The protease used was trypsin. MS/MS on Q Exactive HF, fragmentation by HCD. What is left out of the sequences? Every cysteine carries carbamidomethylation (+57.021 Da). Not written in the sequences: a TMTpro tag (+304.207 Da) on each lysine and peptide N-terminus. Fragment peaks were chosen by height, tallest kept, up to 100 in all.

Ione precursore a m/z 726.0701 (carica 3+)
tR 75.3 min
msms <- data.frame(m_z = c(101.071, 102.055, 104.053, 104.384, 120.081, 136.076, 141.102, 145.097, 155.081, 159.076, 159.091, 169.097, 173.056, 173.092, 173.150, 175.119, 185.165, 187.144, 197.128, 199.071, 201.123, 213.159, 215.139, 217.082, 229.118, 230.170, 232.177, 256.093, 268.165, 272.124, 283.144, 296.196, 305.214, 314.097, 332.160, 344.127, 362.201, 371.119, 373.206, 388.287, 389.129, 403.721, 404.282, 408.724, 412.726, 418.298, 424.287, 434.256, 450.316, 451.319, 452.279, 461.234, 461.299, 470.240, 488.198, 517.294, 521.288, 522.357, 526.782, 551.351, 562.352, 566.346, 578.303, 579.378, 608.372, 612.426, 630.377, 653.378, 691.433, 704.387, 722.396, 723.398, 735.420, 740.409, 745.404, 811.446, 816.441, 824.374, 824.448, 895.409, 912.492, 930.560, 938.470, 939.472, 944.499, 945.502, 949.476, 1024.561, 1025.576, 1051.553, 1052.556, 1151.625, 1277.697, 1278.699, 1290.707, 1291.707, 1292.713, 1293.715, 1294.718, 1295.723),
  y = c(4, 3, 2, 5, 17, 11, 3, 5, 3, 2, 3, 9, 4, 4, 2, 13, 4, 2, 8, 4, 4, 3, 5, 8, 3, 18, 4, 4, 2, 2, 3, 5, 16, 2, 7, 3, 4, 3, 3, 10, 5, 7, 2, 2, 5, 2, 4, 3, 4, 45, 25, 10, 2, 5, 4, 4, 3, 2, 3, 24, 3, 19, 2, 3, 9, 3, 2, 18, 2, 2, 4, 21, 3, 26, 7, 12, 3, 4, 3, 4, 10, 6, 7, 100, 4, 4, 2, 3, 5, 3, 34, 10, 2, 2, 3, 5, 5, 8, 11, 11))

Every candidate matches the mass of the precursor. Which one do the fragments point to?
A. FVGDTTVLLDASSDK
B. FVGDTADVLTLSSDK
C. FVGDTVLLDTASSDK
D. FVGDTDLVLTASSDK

D, sequence FVGDTDLVLTASSDK. Ion types: b and y; matched: 11 for A, 9 for B, 11 for C and 15 for D.

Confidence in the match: 99%
Peaks accounted for: 120.081: F immonium, 145.097: int. TA-CO, 155.081: int. TA-H2O, 159.076: int. AS, 173.056: int. GD, 173.092: int. TA, 185.165: int. LV-CO, 187.144: int. LT-CO, 197.128: int. LT-H2O, 199.071: int. DT-H2O, 201.123: int. DL-CO, 213.159: int. LV, 215.139: int. LT, 217.082: int. DT, 229.118: int. DL, 272.124: int. VGD, 305.214: tag ion, 373.206: int. LTAS, 389.129: int. GDTD, 424.287: a1, 451.319: y1, 452.279: b1, 551.351: b2, 566.346: y2, 608.372: b3, 653.378: y3, 722.396: y4-H2O, 723.398: b4, 740.409: y4, 811.446: y5, 824.448: b5, 912.492: y6, 939.472: b6, 1024.561: a7, 1025.576: y7, 1052.556: b7, 1151.625: b8